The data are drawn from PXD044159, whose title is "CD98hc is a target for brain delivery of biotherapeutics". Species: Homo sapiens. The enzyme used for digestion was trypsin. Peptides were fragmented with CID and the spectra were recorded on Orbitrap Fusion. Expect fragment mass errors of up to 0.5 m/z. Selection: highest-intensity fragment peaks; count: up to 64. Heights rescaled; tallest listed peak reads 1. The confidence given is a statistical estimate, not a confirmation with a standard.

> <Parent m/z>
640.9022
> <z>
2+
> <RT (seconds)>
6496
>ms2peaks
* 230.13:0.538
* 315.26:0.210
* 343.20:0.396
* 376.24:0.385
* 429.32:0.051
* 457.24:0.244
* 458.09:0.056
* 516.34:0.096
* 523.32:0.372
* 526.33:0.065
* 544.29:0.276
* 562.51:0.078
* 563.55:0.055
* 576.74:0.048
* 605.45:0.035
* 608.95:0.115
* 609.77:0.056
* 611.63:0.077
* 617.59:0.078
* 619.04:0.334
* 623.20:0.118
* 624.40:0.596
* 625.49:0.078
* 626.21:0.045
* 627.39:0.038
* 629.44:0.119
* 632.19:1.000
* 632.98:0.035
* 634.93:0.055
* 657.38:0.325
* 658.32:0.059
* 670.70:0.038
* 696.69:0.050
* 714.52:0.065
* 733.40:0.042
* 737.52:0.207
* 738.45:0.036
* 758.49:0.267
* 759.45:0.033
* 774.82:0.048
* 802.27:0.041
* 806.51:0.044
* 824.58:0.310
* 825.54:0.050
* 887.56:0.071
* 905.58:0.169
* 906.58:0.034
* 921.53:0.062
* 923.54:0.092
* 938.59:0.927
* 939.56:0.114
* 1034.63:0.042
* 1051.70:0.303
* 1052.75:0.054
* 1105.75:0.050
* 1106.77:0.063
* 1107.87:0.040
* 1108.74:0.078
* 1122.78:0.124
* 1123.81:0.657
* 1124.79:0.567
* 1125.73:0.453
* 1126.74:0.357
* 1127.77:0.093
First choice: (tmt)-INSLTFK(tmt)
ID confidence: 99%
Modified residues: a TMT 6/10/11-plex tag on the N-terminus and a TMT 6/10/11-plex tag on K7; Elemental formula: C54[13C]8H103N11[15N]2O15; Monoisotopic mass: 1279.7906 Da; Error: -0.6 ppm; Share of listed intensity explained: 57%; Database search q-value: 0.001; Species: Homo sapiens; Stretches of unproven order: none
Matched peaks: 315.26 a1, 343.20 b1, 376.24 y1, 429.32 a2, 457.24 b2, 458.09 b2 13C, 516.34 a3, 523.32 y2, 526.33 b3-H2O, 544.29 b3, 624.40 y3, 625.49 y3 13C, 629.44 a4, 632.19 parent-H2O^2, 657.38 b4, 658.32 b4 13C, 737.52 y4, 738.45 y4 13C, 758.49 b5, 759.45 b5 13C, 806.51 y5-H2O, 824.58 y5, 825.54 y5 13C, 887.56 b6-H2O, 905.58 b6, 906.58 b6 13C, 921.53 y6-NH3, 938.59 y6, 939.56 y6 13C